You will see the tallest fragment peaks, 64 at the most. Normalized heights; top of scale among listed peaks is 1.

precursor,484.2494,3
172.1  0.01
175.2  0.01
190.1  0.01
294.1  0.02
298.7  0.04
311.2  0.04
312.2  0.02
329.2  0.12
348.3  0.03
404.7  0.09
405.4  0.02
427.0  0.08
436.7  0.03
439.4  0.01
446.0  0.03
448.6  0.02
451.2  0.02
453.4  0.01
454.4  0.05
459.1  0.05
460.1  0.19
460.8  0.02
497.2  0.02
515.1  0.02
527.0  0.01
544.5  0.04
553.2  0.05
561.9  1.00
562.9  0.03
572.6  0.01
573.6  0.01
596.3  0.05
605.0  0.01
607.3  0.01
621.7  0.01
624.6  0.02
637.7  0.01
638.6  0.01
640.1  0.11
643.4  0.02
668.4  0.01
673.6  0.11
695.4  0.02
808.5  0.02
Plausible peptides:
1) DGK(fo)WQIVHFHR: 0.65
2) (fo)-DGKWQIVHFHR: 0.20
The site of the modification is ambiguous.
Fragment annotation for the leading candidate:
596.3: y4
298.7: y4++
348.3: y5++ +V
808.5: y6 +I
404.7: y6++
561.9: y8++ +WQ
640.1: y9++ +K(fo)
427.0: y9+++
329.2: b3 +DGK(fo)
311.2: b3-H2O

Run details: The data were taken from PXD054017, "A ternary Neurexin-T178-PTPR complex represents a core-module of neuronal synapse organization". The study covers Mus musculus and Rattus norvegicus. Experimental condition: material: brain membrane fraction; treatment: affinity purification with anti-RTN4R; method: Orbitrap Elite, CID top10. enzyme=trypsin. Fragments were measured at unit resolution, so match them within 0.5 m/z.